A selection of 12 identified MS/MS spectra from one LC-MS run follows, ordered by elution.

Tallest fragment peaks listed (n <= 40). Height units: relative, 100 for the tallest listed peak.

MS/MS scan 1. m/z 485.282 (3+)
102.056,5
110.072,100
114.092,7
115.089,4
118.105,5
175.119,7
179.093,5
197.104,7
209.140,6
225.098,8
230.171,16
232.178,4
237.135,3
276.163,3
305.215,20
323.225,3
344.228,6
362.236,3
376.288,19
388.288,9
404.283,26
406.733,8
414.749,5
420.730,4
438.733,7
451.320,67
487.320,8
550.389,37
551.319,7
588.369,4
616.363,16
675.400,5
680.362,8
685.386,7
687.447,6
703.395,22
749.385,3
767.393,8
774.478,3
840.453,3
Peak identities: y(1)+ +K[TMTpro] 451.320; y(2)+ +V 550.389; y(3)+ +H 687.447; y(3)++ 344.228; y(4)+ +S 774.478; b(1)+ +[TMTpro]-V 404.283; b(2)+ +M[Oxidation] 551.319; b(3)+ +E 680.362; b(4)+ +S 767.393; b(2)-CH4SO+ 487.320; b(3)-CH4SO+ 616.363; b(4)-CH4SO+ 703.395; b(4)-H2O+ 749.385; b(5)-CH4SO+ 840.453; a(1)+ 376.288; internal SH-CO 197.104; internal HV-CO 209.140; internal SH 225.098; internal HV 237.135; imm(E) 102.056; imm(H) 110.072; tag ion 305.215
ID: [TMTpro]-VM[Oxidation]ESHVK[TMTpro]
Certainty: firm
Mods: a TMTpro tag on the N-terminus, oxidation on M2 and a TMTpro tag on K7
Cleavages seen: 6 of 6

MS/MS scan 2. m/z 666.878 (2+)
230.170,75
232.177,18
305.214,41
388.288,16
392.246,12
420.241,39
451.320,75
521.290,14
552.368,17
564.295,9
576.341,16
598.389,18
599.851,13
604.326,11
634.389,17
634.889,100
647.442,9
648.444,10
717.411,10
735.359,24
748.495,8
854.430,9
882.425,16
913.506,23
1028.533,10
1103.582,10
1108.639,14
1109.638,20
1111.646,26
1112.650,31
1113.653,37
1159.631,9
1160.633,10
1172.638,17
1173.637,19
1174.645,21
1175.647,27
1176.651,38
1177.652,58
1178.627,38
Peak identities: y(1)+ +K[TMTpro] 451.320; y(2)+ +F 598.389; y(6)+ 913.506; b(1)+ +[TMTpro]-D 420.241; b(3)+ +GS 564.295; b(5)+ +GN 735.359; b(6)+ +F 882.425; a(1)+ 392.246; a(6)+ 854.430; tag ion 305.214
ID: [TMTpro]-DGSGNFK[TMTpro]
Certainty: good
Mods: a TMTpro tag on the N-terminus and a TMTpro tag on K7
Cleavages seen: 4 of 6

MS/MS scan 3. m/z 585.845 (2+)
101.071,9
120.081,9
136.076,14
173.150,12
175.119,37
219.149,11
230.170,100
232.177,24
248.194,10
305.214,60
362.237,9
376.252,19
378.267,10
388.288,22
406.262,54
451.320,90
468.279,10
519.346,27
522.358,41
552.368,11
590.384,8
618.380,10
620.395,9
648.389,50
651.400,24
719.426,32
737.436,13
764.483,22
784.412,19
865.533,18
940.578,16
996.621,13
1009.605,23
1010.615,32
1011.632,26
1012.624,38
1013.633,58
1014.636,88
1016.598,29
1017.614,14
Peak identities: y(1)+ +R 175.119; b(1)+ +[TMTpro]-Y 468.279; b(4)+ +TSQ 784.412; imm(Q) 101.071; imm(Y) 136.076; tag ion 305.214
ID: [TMTpro]-YTSQVIR
Certainty: good
Mods: a TMTpro tag on the N-terminus
Cleavages seen: 3 of 6
Source protein: Coatomer subunit gamma (At4g34450, Q0WW26)
Location: 237-243

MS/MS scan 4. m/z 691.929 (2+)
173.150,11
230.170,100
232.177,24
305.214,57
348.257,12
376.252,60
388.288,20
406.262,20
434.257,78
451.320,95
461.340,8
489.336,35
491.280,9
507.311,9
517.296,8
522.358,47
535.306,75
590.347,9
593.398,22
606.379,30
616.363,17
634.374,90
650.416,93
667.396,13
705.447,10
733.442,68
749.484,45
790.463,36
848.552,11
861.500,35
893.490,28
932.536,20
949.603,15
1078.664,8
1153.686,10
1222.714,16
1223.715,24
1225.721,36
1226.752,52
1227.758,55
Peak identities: y(1)+ +K[TMTpro] 451.320; y(2)+ +A 522.358; y(3)+ +A 593.398; y(4)+ +G 650.416; y(5)+ +V 749.484; y(6)+ +V 848.552; y(7)+ +T 949.603; b(1)+ +[TMTpro]-E 434.257; b(2)+ +T 535.306; b(3)+ +V 634.374; b(4)+ +V 733.442; b(5)+ +G 790.463; b(6)+ +A 861.500; b(7)+ +A 932.536; b(2)-H2O+ 517.296; b(3)-H2O+ 616.363; a(1)+ 406.262; a(2)+ 507.311; a(3)+ 606.379; a(4)+ 705.447; tag ion 305.214
ID: [TMTpro]-ETVVGAAK[TMTpro]
Certainty: firm
Mods: a TMTpro tag on the N-terminus and a TMTpro tag on K8
Cleavages seen: 7 of 7
Source protein: Thioredoxin H3 (TRX3, Q42403)
Location: 94-101

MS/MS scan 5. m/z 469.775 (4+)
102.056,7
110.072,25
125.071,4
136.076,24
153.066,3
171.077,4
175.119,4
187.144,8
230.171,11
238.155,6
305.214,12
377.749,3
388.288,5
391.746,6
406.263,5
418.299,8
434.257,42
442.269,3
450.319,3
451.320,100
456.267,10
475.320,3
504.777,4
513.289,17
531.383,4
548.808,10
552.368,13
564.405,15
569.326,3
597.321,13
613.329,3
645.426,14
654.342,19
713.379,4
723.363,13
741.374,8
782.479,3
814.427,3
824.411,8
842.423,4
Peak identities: y(1)+ +K[TMTpro] 451.320; y(2)+ +T 552.368; b(1)+ +[TMTpro]-L 418.299; b(2)+ +I 531.383; b(3)+ +N 645.426; b(4)+ +H 782.479; b(4)++ 391.746; b(5)++ +E 456.267; b(6)++ +N 513.289; b(7)++ +A 548.808; b(8)++ +E 613.329; b(6)-NH3++ 504.777; imm(E) 102.056; imm(H) 110.072; tag ion 305.214
ID: [TMTpro]-LINHENAEVTK[TMTpro]
Certainty: firm
Mods: a TMTpro tag on the N-terminus and a TMTpro tag on K11
Cleavages seen: 10 of 10

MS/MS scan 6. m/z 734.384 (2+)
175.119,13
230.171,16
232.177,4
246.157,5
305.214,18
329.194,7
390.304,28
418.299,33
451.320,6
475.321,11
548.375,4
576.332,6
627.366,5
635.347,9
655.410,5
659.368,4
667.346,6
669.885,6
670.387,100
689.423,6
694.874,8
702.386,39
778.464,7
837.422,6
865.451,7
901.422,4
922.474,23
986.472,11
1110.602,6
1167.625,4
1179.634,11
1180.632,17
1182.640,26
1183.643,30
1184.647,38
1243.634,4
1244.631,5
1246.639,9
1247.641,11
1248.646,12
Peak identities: y(1)+ +R 175.119; y(2)+ +A 246.157; b(1)+ +[TMTpro]-I 418.299; b(2)+ +G 475.321; y(3)-CH4SO+ 329.194; y(9)-CH4SO+ 986.472; b(4)-CH4SO+ 655.410; a(1)+ 390.304; p-CH4SO++ 702.386; tag ion 305.214
ID: [TMTpro]-IGPM[Oxidation]LNEM[Oxidation]AR
Certainty: good
Mods: a TMTpro tag on the N-terminus, oxidation on M4 and oxidation on M8
Cleavages seen: 4 of 9

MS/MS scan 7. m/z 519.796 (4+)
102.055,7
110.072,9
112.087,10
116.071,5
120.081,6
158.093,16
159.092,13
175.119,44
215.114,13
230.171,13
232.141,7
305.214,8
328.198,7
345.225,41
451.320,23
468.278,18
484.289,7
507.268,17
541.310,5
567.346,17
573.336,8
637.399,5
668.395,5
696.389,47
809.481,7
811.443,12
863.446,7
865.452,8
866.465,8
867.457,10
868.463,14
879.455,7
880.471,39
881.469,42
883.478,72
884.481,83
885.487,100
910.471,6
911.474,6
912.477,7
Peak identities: y(1)+ +K[TMTpro] 451.320; y(2)+ +W 637.399; b(3)++ +[TMTpro]-K[TMTpro]DD 484.289; b(4)++ +N 541.310; imm(E) 102.055; imm(W) 159.092; tag ion 305.214
ID: [TMTpro]-K[TMTpro]DDNTAGEWK[TMTpro]
Certainty: good
Mods: a TMTpro tag on the N-terminus, a TMTpro tag on K1 and a TMTpro tag on K10
Cleavages seen: 4 of 9

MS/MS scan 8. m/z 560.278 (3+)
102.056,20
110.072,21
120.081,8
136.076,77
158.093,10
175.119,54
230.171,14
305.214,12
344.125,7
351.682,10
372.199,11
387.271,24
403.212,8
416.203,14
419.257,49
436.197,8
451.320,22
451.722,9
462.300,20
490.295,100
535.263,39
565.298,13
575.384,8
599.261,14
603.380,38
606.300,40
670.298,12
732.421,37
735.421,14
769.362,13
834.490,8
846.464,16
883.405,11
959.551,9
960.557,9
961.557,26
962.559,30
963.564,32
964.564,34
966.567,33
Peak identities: y(1)+ +R 175.119; y(3)+ +NM[Oxidation] 436.197; y(4)+ +Y 599.261; y(5)+ +A 670.298; b(1)+ +[TMTpro]-N 419.257; b(2)+ +A 490.295; b(3)+ +L 603.380; b(4)+ +E 732.421; b(5)+ +N 846.464; y(1)-NH3+ 158.093; y(3)-CH4SO+ 372.199; y(4)-CH4SO+ 535.263; y(5)-CH4SO+ 606.300; y(6)-CH4SO+ 769.362; y(7)-CH4SO+ 883.405; a(2)+ 462.300; a(3)+ 575.384; imm(E) 102.056; imm(Y) 136.076; tag ion 305.214
ID: [TMTpro]-NALENYAYNM[Oxidation]R
Certainty: firm
Mods: a TMTpro tag on the N-terminus and oxidation on M10
Cleavages seen: 9 of 10

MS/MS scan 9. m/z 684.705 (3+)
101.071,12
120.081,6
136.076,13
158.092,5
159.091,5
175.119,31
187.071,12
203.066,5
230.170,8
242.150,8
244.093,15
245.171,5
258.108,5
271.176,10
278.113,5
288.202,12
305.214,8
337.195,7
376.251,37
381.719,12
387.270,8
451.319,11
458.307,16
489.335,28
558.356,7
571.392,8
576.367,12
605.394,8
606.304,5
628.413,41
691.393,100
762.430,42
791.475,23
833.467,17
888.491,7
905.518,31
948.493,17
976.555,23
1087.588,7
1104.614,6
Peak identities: y(1)+ +R 175.119; y(2)+ +L 288.202; y(3)+ +V 387.270; y(4)+ +A 458.307; y(5)+ +L 571.392; y(6)+ +G 628.413; y(7)+ +Y 791.475; y(8)+ +N 905.518; y(9)+ +A 976.555; y(10)+ +Q 1104.614; b(1)+ +[TMTpro]-A 376.251; b(2)+ +L 489.335; b(3)+ +S 576.367; b(4)+ +D 691.393; b(5)+ +A 762.430; b(6)+ +A 833.467; b(7)+ +D 948.493; y(1)-NH3+ 158.092; y(2)-NH3+ 271.176; y(8)-NH3+ 888.491; y(10)-NH3+ 1087.588; b(3)-H2O+ 558.356; internal DA 187.071; internal SD 203.066; internal GLA 242.150; internal DQ 244.093; internal DAA 258.108; internal NY 278.113; imm(Q) 101.071; imm(Y) 136.076; tag ion 305.214
ID: [TMTpro]-ALSDAADQANYGLAVLR
Certainty: firm
Mods: a TMTpro tag on the N-terminus
Cleavages seen: 16 of 16

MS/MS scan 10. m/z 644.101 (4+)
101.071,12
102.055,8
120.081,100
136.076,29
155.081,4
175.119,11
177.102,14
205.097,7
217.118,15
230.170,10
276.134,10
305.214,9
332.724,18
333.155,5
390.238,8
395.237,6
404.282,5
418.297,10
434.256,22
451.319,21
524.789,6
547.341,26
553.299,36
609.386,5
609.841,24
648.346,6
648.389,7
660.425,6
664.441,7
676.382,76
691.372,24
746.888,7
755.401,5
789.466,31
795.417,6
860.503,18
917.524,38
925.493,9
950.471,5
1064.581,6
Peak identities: y(1)+ +R 175.119; y(3)+ +GK[TMTpro] 664.441; y(3)++ 332.724; y(4)++ +D 390.238; y(7)++ +GPD 524.789; y(8)++ +G 553.299; y(9)++ +L 609.841; y(10)++ +Y 691.372; y(11)++ +Q 755.401; b(1)+ +[TMTpro]-E 434.256; b(2)+ +L 547.341; b(3)+ +E 676.382; b(4)+ +L 789.466; b(5)+ +A 860.503; b(6)+ +G 917.524; y(11)-NH3++ 746.888; a(3)+ 648.389; internal GP 155.081; internal GF-CO 177.102; internal GF 205.097; internal FQ 276.134; internal GFQ 333.155; imm(Q) 101.071; imm(E) 102.055; imm(F) 120.081; imm(Y) 136.076; tag ion 305.214
ID: [TMTpro]-ELELAGFQYLGGPDDGK[TMTpro]R
Certainty: firm
Mods: a TMTpro tag on the N-terminus and a TMTpro tag on K17
Cleavages seen: 14 of 17

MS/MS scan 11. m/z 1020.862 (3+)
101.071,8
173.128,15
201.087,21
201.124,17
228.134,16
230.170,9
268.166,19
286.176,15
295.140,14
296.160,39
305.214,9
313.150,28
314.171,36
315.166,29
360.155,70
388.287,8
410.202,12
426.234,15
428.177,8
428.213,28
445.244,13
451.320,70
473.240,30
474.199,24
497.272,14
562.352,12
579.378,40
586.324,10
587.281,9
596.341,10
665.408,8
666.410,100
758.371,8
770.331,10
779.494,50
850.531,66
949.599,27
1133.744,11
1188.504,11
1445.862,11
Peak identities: y(1)+ +K[TMTpro] 451.320; y(2)+ +Q 579.378; y(3)+ +S 666.410; y(4)+ +L 779.494; y(5)+ +A 850.531; y(6)+ +V 949.599; y(11)+ 1445.862; b(2)+ +[Acetyl]-AS 201.087; b(3)+ +L 314.171; b(4)+ +N 428.213; y(2)-NH3+ 562.352; b(3)-H2O+ 296.160; b(4)-H2O+ 410.202; b(7)-NH3+ 770.331; a(3)+ 286.176; internal SL-CO 173.128; internal SL 201.124; internal LN 228.134; internal PSQ-H2O 295.140; internal PSQ 313.150; internal SLN 315.166; internal PFD 360.155; internal PSQL 426.234; internal DPSQ 428.177; internal PFDL 473.240; internal NPFD 474.199; internal PSQLA 497.272; internal PFDLL 586.324; internal PSQLAV 596.341; imm(Q) 101.071; tag ion 305.214
ID: [Acetyl]-ASLNPFDLLGDDAEDPSQLAVALSQK[TMTpro]
Certainty: good
Mods: acetylation on the N-terminus and a TMTpro tag on K26
Cleavages seen: 10 of 25
Source protein: RGG repeats nuclear RNA binding protein C (RGGC, Q9LVT8)
Location: 2-27

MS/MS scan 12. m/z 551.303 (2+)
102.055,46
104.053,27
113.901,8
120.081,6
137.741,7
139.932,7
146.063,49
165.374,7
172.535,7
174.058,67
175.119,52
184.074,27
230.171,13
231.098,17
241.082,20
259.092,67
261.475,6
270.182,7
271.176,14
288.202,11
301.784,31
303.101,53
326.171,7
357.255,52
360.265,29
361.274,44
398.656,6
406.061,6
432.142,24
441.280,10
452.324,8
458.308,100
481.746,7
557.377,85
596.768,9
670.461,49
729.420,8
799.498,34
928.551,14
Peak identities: y(1)+ +R 175.119; y(2)+ +L 288.202; y(4)+ +GL 458.308; y(5)+ +V 557.377; y(6)+ +L 670.461; y(7)+ +E 799.498; y(8)+ +E 928.551; b(1)+ +[Acetyl]-M 174.058; b(2)+ +E 303.101; b(3)+ +E 432.142; y(2)-NH3+ 271.176; y(4)-NH3+ 441.280; a(1)+ 146.063; internal EE-CO 231.098; internal EE-H2O 241.082; internal EE 259.092; internal LVG 270.182; imm(E) 102.055; imm(M) 104.053
ID: [Acetyl]-MEELVGLLR
Certainty: firm
Mods: acetylation on the N-terminus
Cleavages seen: 7 of 8

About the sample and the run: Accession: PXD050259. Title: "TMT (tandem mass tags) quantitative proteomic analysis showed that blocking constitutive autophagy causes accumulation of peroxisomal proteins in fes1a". The sample was prepared from Arabidopsis thaliana. Conditions of this sample: material: seedlings; medium: MS solid medium. Proteins were cut into peptides with trypsin. MS2 spectra: HCD, acquired on Q Exactive HF.